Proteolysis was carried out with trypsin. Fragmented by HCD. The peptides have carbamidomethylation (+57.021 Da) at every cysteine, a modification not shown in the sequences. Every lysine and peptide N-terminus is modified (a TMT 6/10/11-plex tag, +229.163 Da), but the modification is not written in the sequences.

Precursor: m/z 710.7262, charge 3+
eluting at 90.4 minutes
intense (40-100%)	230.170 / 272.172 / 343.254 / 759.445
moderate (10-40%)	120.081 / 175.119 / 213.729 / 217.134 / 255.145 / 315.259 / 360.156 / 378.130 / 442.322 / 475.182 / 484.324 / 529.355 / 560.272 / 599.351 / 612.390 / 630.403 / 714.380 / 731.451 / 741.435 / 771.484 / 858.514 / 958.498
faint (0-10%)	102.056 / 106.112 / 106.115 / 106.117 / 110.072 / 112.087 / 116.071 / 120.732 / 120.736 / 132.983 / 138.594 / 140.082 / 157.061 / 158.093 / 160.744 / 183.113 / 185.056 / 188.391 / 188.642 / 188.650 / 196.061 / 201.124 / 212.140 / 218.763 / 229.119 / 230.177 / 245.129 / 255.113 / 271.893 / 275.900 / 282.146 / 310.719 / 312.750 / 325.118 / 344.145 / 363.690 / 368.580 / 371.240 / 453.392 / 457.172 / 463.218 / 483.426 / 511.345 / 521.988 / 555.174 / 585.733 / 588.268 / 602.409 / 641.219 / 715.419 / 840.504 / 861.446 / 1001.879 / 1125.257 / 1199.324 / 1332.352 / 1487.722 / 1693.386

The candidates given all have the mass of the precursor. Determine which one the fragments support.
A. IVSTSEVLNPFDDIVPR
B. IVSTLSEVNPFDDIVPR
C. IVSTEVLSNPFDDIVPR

C
The number of matched b and y ions is 12 for A, 12 for B and 14 for C.

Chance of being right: 99%
Marked peaks: 759.445 [b5], 343.254 [b1], 230.170 [whole tag], 272.172 [y2], 484.324 [y4], 255.145 [y2-NH3], 858.514 [b6], 175.119 [y1], 475.182 [internal-PFDD], 529.355 [b3], 217.134 [internal-PF-CO], 612.390 [b4-H2O], 630.403 [b4], 599.351 [y5], 442.322 [b2], 731.451 [a5], 315.259 [a1], 958.498 [y8], 741.435 [b5-H2O], 360.156 [internal-PFD], 120.081 [F immonium], 378.130 [internal-FDD], 714.380 [y6], 102.056 [E immonium], 371.240 [y3], 245.129 [internal-PF], 158.093 [y1-NH3], 861.446 [y7], 602.409 [a4], 201.124 [internal-LS], 511.345 [b3-H2O], 112.087 [R-NH3 immonium], 344.145 [internal-DDI], 588.268 [internal-PFDDI], 229.119 [internal-EV], 840.504 [b6-H2O], 183.113 [internal-LS-H2O]